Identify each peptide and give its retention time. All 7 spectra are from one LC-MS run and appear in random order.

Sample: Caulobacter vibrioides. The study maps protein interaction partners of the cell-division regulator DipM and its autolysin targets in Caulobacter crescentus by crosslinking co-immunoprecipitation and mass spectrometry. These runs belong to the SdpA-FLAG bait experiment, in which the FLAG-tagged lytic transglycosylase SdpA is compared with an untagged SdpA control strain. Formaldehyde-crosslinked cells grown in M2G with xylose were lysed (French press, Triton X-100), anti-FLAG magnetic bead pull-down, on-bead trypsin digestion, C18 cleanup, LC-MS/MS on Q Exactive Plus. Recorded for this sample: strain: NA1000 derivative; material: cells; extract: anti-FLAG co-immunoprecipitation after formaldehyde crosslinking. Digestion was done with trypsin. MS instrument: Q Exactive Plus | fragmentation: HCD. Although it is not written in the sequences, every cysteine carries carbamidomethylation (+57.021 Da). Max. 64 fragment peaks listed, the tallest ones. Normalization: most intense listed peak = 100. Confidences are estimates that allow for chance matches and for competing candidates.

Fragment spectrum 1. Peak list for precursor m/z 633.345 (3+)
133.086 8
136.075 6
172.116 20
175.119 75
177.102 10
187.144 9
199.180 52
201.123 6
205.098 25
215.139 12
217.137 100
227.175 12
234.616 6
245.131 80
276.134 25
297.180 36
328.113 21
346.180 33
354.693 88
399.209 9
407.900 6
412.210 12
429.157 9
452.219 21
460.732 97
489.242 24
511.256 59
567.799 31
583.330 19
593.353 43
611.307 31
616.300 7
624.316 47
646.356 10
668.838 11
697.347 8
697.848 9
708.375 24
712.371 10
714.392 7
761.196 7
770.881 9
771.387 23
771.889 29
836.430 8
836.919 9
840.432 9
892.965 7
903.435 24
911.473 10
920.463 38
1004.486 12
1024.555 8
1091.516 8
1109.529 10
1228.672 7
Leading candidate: LLEDAKGFIAQEAIHSR (confident)
Peak assignments: 175.12 is y1 | 199.18 is a2 | 583.33 is y5 | 227.18 is b2 | 412.21 is y7-NH3²⁺ | 712.37 is y6 | 911.47 is y8 | 399.21 is y3 | 840.43 is y7 | 836.43 is y15²⁺ | 1024.56 is y9 | 714.39 is y13²⁺ | 892.97 is y16²⁺
Eluted at 38.0 min

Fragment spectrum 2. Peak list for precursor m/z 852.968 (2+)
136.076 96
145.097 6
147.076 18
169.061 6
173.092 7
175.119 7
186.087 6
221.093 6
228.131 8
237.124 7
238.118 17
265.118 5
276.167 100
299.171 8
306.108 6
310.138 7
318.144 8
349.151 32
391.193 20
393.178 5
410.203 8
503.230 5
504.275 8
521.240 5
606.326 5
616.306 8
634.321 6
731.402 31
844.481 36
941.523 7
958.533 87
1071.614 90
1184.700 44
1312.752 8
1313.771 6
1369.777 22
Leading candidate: ATYGQLLNLNLLDTR (confident)
Peak assignments: 276.17 is y2 | 136.08 is immonium Y | 1071.61 is y9 | 958.53 is y8 | 1184.70 is y10 | 844.48 is y7 | 349.15 is int(YGQ) | 731.40 is y6 | 1369.78 is y12 | 391.19 is y3 | 616.31 is b6-H2O | 504.28 is y4 | 1312.75 is y11 | 318.14 is b3-H2O | 299.17 is int(GQL) | 237.12 is int(TY-CO) | 175.12 is y1 | 173.09 is b2 | 186.09 is int(GQ) | 145.10 is a2 | 634.32 is b6 | 221.09 is int(YG) | 606.33 is a6 | 521.24 is b5 | 393.18 is b4 | 265.12 is int(TY) | 503.23 is b5-H2O
Eluted at 65.1 min

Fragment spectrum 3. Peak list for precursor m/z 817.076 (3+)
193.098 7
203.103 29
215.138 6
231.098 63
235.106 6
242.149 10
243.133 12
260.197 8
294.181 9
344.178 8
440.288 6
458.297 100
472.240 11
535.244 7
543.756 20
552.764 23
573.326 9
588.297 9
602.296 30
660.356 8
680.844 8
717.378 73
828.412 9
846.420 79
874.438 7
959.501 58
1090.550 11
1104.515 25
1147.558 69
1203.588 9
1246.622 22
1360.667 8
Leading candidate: TEIQKSESSNVVGMIEGSDPTLK (confident)
Peak assignments: 458.30 is y4 | 846.42 is y8 | 717.38 is y7 | 1147.56 is y11 | 231.10 is b2 | 959.50 is y9 | 602.30 is b11²⁺ | 203.10 is a2 | 1104.52 is b10 | 552.76 is b10²⁺ | 1246.62 is y12 | 543.76 is b10-H2O²⁺ | 243.13 is int(EI) | 1090.55 is y10 | 472.24 is b4 | 242.15 is int(IQ) | 573.33 is y5 | 828.41 is y8-H2O | 1203.59 is b11 | 660.36 is y6 | 260.20 is y2 | 344.18 is b3 | 440.29 is y4-H2O | 215.14 is int(TL)
Eluted at 43.9 min

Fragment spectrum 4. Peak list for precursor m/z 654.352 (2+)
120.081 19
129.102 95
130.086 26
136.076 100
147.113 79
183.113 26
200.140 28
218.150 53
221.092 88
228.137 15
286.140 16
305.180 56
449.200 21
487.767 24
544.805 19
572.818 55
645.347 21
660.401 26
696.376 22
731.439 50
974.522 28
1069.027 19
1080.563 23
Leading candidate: YGLDQANKLSAK (confident)
Peak assignments: 136.08 is immonium Y | 129.10 is y1-H2O | 221.09 is b2 | 147.11 is y1 | 305.18 is y3 | 572.82 is y11²⁺ | 218.15 is y2 | 731.44 is y7 | 974.52 is y9 | 200.14 is y2-H2O | 130.09 is y1-NH3 | 660.40 is y6 | 487.77 is y9²⁺ | 645.35 is p-H2O²⁺ | 449.20 is b4 | 286.14 is int(GLD)
Eluted at 19.6 min

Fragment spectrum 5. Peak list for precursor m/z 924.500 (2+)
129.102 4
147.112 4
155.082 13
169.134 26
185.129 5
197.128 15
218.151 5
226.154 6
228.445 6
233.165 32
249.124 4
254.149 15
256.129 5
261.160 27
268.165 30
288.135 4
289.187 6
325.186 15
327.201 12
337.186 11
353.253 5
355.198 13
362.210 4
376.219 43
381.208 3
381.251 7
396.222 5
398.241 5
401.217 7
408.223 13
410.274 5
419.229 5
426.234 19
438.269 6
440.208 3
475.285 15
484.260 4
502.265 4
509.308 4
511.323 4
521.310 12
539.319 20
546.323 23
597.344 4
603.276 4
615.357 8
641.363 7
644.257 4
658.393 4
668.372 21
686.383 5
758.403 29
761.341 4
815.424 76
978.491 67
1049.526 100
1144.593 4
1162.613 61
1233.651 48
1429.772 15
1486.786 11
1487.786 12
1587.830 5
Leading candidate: LFTGPVAIAYGPDAVSAAK (confident)
Peak assignments: 1049.53 is y11 | 815.42 is y9 | 978.49 is y10 | 1162.61 is y12 | 1233.65 is y13 | 376.22 is y4 | 233.17 is a2 | 268.17 is int(PVA) | 758.40 is y8 | 261.16 is b2 | 169.13 is int(PV-CO) | 546.32 is y6 | 668.37 is b7-H2O | 475.29 is y5 | 254.15 is int(GPV) | 1429.77 is y15 | 325.19 is int(GPVA) | 197.13 is int(PV) | 408.22 is y9²⁺ | 355.20 is int(TGPV) | 155.08 is int(GP) | 1487.79 is y16 M+1 | 1486.79 is y16 | 615.36 is b6 | 401.22 is b4-H2O | 381.25 is int(PVAI) | 289.19 is y3 | 1587.83 is y17 | 218.15 is y2 | 419.23 is b4 | 256.13 is int(TGP) | 185.13 is int(AI) | 686.38 is b7 | 129.10 is y1-H2O | 147.11 is y1 | 1144.59 is y12-H2O | 597.34 is b6-H2O | 249.12 is int(FT) | 362.21 is b3 | 658.39 is a7
Eluted at 54.7 min

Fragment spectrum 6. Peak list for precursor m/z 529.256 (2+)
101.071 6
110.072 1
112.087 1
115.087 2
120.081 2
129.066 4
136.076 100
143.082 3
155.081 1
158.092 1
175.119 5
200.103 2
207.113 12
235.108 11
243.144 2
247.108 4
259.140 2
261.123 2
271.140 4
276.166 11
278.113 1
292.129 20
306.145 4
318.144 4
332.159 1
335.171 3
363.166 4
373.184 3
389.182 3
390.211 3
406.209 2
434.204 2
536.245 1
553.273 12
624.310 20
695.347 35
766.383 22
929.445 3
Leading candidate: GAYAAAYNTR (confident)
Peak assignments: 136.08 is immonium Y | 695.35 is y6 | 766.38 is y7 | 624.31 is y5 | 292.13 is b3 | 207.11 is int(AY-CO) | 553.27 is y4 | 235.11 is int(AY) | 276.17 is y2 | 101.07 is a2 | 175.12 is y1 | 363.17 is b4 | 129.07 is b2 | 306.15 is int(AYA) | 390.21 is y3 | 335.17 is a4 | 929.45 is y8 | 373.18 is y3-NH3 | 143.08 is int(AA) | 406.21 is a5 | 115.09 is int(AA-CO) | 434.20 is b5 | 259.14 is y2-NH3 | 158.09 is y1-NH3 | 536.25 is y4-NH3 | 278.11 is int(YN) | 112.09 is immonium R-NH3
Eluted at 14.6 min

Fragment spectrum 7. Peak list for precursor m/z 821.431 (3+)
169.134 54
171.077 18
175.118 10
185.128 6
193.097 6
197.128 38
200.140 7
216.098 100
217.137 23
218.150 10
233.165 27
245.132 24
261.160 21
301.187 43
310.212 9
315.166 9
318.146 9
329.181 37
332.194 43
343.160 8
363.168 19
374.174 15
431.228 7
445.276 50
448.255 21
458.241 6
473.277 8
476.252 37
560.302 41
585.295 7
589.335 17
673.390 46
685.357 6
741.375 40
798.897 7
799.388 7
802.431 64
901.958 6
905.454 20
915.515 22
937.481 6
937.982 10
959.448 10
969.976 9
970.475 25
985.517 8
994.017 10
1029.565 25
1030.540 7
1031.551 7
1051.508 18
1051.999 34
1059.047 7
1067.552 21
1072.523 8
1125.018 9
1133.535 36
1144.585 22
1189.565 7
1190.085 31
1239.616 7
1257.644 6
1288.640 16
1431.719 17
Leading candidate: SGAIFIADKQSSLDNLEIDLNAK (confident)
Peak assignments: 216.10 is b3 | 802.43 is y7 | 445.28 is y4 | 673.39 is y6 | 301.19 is a4 | 332.19 is y3 | 560.30 is y5 | 476.25 is b5 | 329.18 is b4 | 233.17 is int(IF-CO) | 1029.57 is y9 | 915.52 is y8 | 1144.59 is y10 | 448.26 is a5 | 261.16 is int(IF) | 1067.55 is y19²⁺ | 589.34 is b6 | 1431.72 is y13 | 218.15 is y2 | 937.98 is y17²⁺ M+1 | 994.02 is y18²⁺ | 315.17 is y3-NH3 | 985.52 is y18-NH3²⁺ | 343.16 is int(LDN) | 1031.55 is b10 | 431.23 is int(KQSS) | 1059.05 is y19-NH3²⁺ | 200.14 is y2-H2O | 901.96 is y16²⁺ | 937.48 is y17²⁺ | 185.13 is int(AI) | 458.24 is b5-H2O
Eluted at 54.8 min